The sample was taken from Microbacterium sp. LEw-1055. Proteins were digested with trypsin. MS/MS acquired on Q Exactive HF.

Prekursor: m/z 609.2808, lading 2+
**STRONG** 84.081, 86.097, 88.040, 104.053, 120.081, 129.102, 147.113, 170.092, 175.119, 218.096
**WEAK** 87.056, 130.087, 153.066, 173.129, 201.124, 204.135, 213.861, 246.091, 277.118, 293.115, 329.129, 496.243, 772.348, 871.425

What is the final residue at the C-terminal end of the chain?
Lysine [K].

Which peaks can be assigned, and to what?
147.113: y1 +K
204.135: y2 +G
496.243: y4 +YE
772.348: y6 +FE
871.425: y7 +V
246.091: b2 +NM
129.102: y1-H2O
130.087: y1-NH3
329.129: b3-H2O
87.056: a1
218.096: a2
84.081: immonium K-NH3
104.053: immonium M
120.081: immonium F

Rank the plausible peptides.
NMTVFEYEGK
Estimated probability: 99%

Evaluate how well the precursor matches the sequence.
Calculated m/z: 609.2790; error: +3.0 ppm.